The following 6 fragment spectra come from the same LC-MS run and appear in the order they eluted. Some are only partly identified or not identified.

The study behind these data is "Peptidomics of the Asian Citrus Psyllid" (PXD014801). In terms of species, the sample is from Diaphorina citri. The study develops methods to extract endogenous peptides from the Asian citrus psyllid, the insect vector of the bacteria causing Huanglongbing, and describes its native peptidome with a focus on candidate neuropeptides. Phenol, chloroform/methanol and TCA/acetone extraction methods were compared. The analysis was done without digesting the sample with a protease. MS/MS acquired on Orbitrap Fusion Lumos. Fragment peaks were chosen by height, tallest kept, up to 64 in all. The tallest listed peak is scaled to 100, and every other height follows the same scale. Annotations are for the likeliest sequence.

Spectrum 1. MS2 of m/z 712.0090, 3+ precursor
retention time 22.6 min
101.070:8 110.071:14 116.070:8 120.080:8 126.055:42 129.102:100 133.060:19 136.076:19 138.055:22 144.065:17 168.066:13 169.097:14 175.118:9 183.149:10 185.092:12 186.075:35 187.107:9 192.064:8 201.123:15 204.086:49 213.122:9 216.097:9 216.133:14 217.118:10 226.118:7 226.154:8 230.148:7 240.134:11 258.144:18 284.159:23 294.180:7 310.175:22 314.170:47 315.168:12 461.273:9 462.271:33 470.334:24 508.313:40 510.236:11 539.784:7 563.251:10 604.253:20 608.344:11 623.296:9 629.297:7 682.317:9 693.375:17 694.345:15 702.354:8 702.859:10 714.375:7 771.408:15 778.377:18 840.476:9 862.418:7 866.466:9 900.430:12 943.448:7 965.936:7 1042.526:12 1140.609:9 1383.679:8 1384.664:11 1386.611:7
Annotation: [(133.060, "y1 +N"), (461.273, "y4 +KTV"), (608.344, "y5 +F"), (771.408, "y6 +Y"), (900.430, "y7 +E"), (216.133, "b2 +SK"), (778.377, "b7"), (510.236, "b10++ +PSG"), (682.317, "b13++ +SQE"), (315.168, "y3-H2O"), (714.375, "b7-CH4SO"), (943.448, "b17-NH3++"), (101.070, "imm Q"), (120.080, "imm F"), (136.076, "imm Y")]
Interpretation: SKTM(ox)KADPSGSQEYFKTVN
How sure: 90%
Modified residues: oxidation on M4
Precursor mass error: +0.2 ppm
Protein's organism: Diaphorina citri

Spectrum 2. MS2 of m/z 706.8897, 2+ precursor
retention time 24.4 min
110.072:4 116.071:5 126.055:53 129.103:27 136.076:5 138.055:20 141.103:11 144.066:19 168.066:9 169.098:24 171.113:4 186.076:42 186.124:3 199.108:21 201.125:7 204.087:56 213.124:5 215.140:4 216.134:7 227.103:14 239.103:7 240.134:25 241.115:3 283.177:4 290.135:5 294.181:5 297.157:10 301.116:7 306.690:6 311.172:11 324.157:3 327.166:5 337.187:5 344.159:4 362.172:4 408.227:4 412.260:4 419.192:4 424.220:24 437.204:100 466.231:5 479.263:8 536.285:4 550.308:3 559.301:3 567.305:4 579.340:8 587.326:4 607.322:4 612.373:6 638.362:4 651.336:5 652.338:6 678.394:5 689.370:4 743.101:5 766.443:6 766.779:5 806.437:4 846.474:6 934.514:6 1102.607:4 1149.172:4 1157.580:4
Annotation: [(116.071, "y1 +P"), (213.124, "y2 +P"), (587.326, "y13++"), (169.098, "b2 +AP"), (240.134, "b3 +A"), (337.187, "b4 +P"), (408.227, "b5 +A"), (536.285, "b7 +GA"), (607.322, "b8 +A"), (141.103, "a2")]
Interpretation: APAPAGAASGRVPPPP
How sure: 80%
Alternatives: APAPAAGASGRVPPPP (confidence 5%)
Two adjacent residues could be the other way round.

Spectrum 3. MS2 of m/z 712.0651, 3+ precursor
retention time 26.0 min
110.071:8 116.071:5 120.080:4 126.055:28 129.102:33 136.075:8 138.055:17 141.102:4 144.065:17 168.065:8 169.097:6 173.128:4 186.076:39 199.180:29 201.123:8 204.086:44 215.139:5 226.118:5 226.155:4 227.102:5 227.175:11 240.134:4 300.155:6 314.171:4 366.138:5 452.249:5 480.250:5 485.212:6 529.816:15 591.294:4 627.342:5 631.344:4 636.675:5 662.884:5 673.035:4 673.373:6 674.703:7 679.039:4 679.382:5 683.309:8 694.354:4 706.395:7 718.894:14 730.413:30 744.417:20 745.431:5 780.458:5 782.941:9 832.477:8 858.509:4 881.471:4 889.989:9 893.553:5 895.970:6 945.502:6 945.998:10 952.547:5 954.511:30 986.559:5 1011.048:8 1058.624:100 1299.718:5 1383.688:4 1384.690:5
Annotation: [(744.417, "y6"), (986.559, "y8 +NK"), (1299.718, "y11 +AEL"), (718.894, "y12++ +H"), (782.941, "y13++ +K"), (832.477, "y14++ +V"), (889.989, "y15++ +D"), (954.511, "y16++ +E"), (636.675, "y16+++"), (1011.048, "y17++ +L"), (227.175, "b2 +LL"), (881.471, "y15-NH3++"), (945.502, "y16-H2O++"), (945.998, "y16-NH3++"), (199.180, "a2"), (706.395, "precursor-NH3+++"), (314.171, "internal AEL"), (627.342, "internal PRMNK"), (110.071, "imm H")]
Interpretation: LLEDVKHAELNKPRMNKV
How sure: 99%
Modified residues: none
Precursor mass error: +0.3 ppm
Protein's organism: Diaphorina citri

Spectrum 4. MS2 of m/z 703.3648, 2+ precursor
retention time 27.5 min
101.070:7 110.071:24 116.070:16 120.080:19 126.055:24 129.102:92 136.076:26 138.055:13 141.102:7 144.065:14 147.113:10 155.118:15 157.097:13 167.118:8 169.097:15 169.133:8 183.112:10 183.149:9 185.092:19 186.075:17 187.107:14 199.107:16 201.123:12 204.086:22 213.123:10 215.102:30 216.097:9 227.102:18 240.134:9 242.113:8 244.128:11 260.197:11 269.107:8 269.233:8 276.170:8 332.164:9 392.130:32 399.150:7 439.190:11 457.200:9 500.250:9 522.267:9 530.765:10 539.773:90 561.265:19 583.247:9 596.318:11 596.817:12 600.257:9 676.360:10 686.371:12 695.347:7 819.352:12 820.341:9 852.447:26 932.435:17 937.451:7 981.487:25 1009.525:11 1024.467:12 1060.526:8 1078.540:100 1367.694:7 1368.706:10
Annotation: [(147.113, "y1 +K"), (260.197, "y2 +L"), (852.447, "y7"), (981.487, "y8 +E"), (1078.540, "y9 +P"), (539.773, "y9++"), (596.318, "y10++ +I"), (215.102, "b2 +VD"), (129.102, "y1-H2O"), (1060.526, "y9-H2O"), (530.765, "y9-H2O++"), (187.107, "a2"), (399.150, "internal PEGD"), (136.076, "imm Y"), (596.817, "y10++ M+1")]
Interpretation: VDIPEGDEYKLK
How sure: 99%
Modified residues: none
Precursor mass error: +1.0 ppm

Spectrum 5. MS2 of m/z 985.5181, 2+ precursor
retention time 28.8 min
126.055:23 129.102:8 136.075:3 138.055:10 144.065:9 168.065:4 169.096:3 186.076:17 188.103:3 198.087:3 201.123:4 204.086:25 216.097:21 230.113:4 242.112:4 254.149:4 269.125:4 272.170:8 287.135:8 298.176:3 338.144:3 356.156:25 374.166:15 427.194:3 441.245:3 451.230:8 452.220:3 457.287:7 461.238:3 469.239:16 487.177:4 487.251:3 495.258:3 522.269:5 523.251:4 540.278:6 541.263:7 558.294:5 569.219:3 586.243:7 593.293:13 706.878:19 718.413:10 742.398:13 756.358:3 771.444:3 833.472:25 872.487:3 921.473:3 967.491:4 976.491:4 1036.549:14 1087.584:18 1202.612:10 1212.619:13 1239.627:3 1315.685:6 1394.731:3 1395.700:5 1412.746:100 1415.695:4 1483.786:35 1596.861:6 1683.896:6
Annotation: [(272.170, "y2 +PR"), (457.287, "y4 +GK"), (771.444, "y7 +SNI"), (872.487, "y8 +T"), (1087.584, "y10 +TN"), (1202.612, "y11 +D"), (1315.685, "y12 +L"), (1412.746, "y13 +P"), (706.878, "y13++"), (1483.786, "y14 +A"), (742.398, "y14++"), (1596.861, "y15 +I"), (1683.896, "y16 +S"), (216.097, "b2 +NT"), (287.135, "b3 +A"), (374.166, "b4 +S"), (487.251, "b5 +I"), (558.294, "b6 +A"), (593.293, "y11-NH3++"), (1394.731, "y13-H2O"), (198.087, "b2-H2O"), (269.125, "b3-H2O"), (356.156, "b4-H2O"), (469.239, "b5-H2O"), (540.278, "b6-H2O"), (541.263, "b6-NH3"), (188.103, "a2"), (169.096, "internal AP"), (201.123, "internal SI")]
Interpretation: NTASIAPLDTNTSNIGKPR
How sure: 99%
Modified residues: none
Precursor mass error: -0.6 ppm
Protein's organism: Diaphorina citri

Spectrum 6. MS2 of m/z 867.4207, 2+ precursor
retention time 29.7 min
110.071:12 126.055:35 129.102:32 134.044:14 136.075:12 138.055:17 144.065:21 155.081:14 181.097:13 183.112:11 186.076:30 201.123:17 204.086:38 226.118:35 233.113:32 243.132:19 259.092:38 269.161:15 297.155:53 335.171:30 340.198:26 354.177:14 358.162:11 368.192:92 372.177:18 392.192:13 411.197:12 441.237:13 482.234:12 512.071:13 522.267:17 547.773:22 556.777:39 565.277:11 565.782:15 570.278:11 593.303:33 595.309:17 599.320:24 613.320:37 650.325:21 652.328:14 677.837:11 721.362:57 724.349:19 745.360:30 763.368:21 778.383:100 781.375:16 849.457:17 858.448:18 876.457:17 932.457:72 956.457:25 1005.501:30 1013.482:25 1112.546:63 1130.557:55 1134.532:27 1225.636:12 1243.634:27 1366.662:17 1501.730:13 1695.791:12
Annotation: [(134.044, "y1 +D"), (233.113, "y2 +V"), (956.457, "y9"), (1013.482, "y10 +G"), (226.118, "b3 +APG"), (297.155, "b4 +A"), (368.192, "b5 +A"), (522.267, "b7 +PG"), (593.303, "b8 +A"), (650.325, "b9 +G"), (721.362, "b10 +A"), (778.383, "b11 +G"), (932.457, "b13 +PG"), (1130.557, "b15 +PT"), (1243.634, "b16 +I"), (1501.730, "b18 +EE"), (1112.546, "b15-H2O"), (1225.636, "b16-H2O"), (269.161, "a4"), (340.198, "a5"), (155.081, "internal PG"), (243.132, "internal IE"), (259.092, "internal EE"), (354.177, "internal PGAGA"), (358.162, "internal EEV"), (372.177, "internal IEE"), (411.197, "internal PGAGAG"), (441.237, "internal PTIE"), (570.278, "internal PTIEE"), (595.309, "internal PGPTIE")]
Interpretation: APGAAPGAGAGPGPTIEEVD
How sure: 98%
Modified residues: none
Precursor mass error: +0.0 ppm
Protein's organism: Diaphorina citri